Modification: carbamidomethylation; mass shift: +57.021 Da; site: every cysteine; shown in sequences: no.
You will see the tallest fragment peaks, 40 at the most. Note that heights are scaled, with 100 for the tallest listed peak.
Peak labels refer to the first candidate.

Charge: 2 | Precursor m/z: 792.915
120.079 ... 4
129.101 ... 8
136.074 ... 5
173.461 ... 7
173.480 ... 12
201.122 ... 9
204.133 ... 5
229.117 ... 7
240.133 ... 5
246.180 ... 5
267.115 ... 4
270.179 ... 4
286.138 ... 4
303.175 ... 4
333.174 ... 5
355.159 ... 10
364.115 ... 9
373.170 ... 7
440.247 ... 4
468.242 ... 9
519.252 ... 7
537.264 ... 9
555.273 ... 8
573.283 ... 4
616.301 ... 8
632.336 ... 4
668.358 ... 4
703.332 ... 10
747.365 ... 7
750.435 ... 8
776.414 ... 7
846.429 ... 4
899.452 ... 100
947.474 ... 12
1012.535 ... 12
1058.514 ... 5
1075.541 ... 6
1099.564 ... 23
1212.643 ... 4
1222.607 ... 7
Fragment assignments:
  303.18 y2 +QR
  519.25 y4 +SE
  616.30 y5 +P
  703.33 y6 +S
  899.45 y8 +PV
  1012.54 y9 +L
  1099.56 y10 +S
  1212.64 y11 +L
  229.12 b2 +DL
  286.14 b3 +G
  373.17 b4 +S
  573.28 b6 +LS
  355.16 b4-H2O
  468.24 b5-H2O
  555.27 b6-H2O
  668.36 b7-H2O
  201.12 a2
Candidates, best first:
- DLGSLSLPVSPSEQR 0.99
Modifications: none
Monoisotopic mass: 1583.8155 Da
Share of listed intensity explained: 61%
Cleavages seen: 10 of 14
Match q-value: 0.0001
Likely co-fragmented peptide: TDM(+15.99)FQTVDLWEGK/2 at m/z 793.37, with y2 204.13, y3 333.17, b3 364.12, y5 632.34, y6 747.37, y7 846.43, y8 947.47, y9 1075.54, y10 1222.61

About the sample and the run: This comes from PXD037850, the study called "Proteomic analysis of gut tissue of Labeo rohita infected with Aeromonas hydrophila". Sample origin: Labeo rohita. Cleavage enzyme: trypsin. The peptide ions were fragmented by HCD; the mass spectrometer was Orbitrap Fusion.